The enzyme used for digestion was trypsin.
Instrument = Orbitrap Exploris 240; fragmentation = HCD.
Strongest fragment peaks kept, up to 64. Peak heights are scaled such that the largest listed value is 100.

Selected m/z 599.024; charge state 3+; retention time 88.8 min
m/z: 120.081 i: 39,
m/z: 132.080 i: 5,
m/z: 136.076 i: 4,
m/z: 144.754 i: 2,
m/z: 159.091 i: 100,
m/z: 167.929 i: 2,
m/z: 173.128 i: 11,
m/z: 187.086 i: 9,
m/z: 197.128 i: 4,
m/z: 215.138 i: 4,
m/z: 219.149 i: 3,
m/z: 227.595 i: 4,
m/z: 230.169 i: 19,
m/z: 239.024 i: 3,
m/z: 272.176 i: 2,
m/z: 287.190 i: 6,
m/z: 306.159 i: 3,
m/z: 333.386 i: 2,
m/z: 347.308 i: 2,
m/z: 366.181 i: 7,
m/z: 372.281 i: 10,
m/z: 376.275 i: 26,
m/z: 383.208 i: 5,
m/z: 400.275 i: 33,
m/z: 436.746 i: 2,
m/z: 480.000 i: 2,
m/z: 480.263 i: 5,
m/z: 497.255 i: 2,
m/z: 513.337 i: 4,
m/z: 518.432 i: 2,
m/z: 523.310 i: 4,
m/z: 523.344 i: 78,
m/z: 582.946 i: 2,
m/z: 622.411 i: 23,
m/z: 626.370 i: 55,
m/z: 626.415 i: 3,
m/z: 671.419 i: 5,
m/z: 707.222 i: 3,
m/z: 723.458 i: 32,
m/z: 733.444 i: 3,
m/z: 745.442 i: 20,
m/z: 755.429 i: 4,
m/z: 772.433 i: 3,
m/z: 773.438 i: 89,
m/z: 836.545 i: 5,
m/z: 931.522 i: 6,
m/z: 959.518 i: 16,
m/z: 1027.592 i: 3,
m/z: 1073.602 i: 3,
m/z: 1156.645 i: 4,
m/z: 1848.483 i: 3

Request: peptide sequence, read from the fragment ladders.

Precursor at m/z 599.024 and 3+, hence neutral mass 1794.050 Da.

y ions in order from the C-terminus, measured from water plus a proton (19.018):
y1 376.275: +357.257 = K(+229.16)
y2 523.344: +147.069 = F
y3 622.411: +99.067 = V
y4 723.458: +101.047 = T
y5 836.545: +113.087 = L/I
Mass difference, last y ion to MH+: 958.51 = a stretch of undetermined residues

b series, N-terminal residue first, counted from a proton (1.007):
b1 287.190: +286.183 = G with the terminal +229.16
b2 400.275: +113.085 = L/I
b4 626.370: +226.095 = a gap (could be E + P, in either order)
b5 773.438: +147.068 = F
b6 959.518: +186.080 = W

Combined: [+229.1629]-GL(226.095 Da)FWLTVFK[+229.1629]. These steps give only the mass of each gap. Read L as L or I.

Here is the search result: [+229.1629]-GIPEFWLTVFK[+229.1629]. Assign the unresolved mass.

- PE: calculated 226.095, observed 226.095
Whole peptide: calculated 1794.049 Da, measured 1794.050.

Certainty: 99%
Labelled peaks: 120.081 [imm(F)], 159.091 [imm(W)], 197.128 [internal LT-H2O], 215.138 [internal LT], 230.169 [tag ion], 287.190 [b1], 372.281 [a2], 376.275 [y1], 400.275 [b2], 523.344 [y2], 622.411 [y3], 626.370 [b4], 723.458 [y4], 745.442 [a5], 755.429 [b5-H2O], 773.438 [b5], 836.545 [y5], 931.522 [a6], 959.518 [b6]